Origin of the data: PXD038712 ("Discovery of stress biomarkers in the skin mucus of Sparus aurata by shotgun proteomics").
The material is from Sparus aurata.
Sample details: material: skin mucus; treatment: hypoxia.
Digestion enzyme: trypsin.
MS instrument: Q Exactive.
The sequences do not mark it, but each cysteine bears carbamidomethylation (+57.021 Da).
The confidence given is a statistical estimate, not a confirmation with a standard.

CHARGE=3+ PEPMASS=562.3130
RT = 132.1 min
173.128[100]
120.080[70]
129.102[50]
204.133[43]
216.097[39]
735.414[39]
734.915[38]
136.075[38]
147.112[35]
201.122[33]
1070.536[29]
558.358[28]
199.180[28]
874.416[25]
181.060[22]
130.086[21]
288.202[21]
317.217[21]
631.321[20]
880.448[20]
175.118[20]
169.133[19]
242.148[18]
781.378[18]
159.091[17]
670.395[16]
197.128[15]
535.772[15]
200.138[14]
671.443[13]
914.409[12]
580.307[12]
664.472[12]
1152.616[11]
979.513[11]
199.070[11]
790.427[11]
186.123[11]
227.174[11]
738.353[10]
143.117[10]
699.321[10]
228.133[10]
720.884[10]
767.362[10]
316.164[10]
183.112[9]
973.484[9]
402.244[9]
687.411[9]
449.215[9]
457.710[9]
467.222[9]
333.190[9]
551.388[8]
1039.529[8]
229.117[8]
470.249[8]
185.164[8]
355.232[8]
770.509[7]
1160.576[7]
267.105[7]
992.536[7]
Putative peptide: SQEGRPMQVIGALIGK isolated at M+1
Certainty: 90%
Runners-up: HEVTILSGLNEFVVK (5%)
The fragments do not clearly separate these candidates.
Peaks accounted for (first sequence):
173.128[100] (?)
120.080[70] (?)
129.102[50] (y_1-H2O)
204.133[43] (y_2)
216.097[39] (b_2)
735.414[39] (y_14++ iso1)
734.915[38] (y_14++)
136.075[38] (?)
147.112[35] (y_1)
201.122[33] (?)
1070.536[29] (?)
558.358[28] (y_6)
199.180[28] (?)
874.416[25] (?)
181.060[22] (?)
130.086[21] (y_1-NH3)
288.202[21] (?)
317.217[21] (y_3)
631.321[20] (?)
880.448[20] (?)
175.118[20] (?)
169.133[19] (?)
242.148[18] (internal-IGA)
781.378[18] (?)
159.091[17] (?)
670.395[16] (y_13++)
197.128[15] (?)
535.772[15] (?)
200.138[14] (?)
671.443[13] (y_7)
914.409[12] (b_8)
580.307[12] (?)
664.472[12] (?)
1152.616[11] (?)
979.513[11] (?)
199.070[11] (b_2-NH3)
790.427[11] (y_15-NH3++)
186.123[11] (y_2-H2O)
227.174[11] (?)
738.353[10] (?)
143.117[10] (?)
699.321[10] (?)
228.133[10] (?)
720.884[10] (?)
767.362[10] (?)
316.164[10] (?)
183.112[9] (?)
973.484[9] (?)
402.244[9] (?)
687.411[9] (?)
449.215[9] (?)
457.710[9] (b_8++)
467.222[9] (?)
333.190[9] (?)
551.388[8] (?)
1039.529[8] (?)
229.117[8] (?)
470.249[8] (?)
185.164[8] (?)
355.232[8] (internal-IGAL)
770.509[7] (y_8)
1160.576[7] (?)
267.105[7] (?)
992.536[7] (?)
Another precursor seems to contribute: SILLNSHTDVVPVFQEHWK, 4+, precursor 563.05. Ions: 201.12 b_2, 333.19 y_2, 470.25 y_3, 874.42 y_6, 973.48 y_7, 1070.54 y_8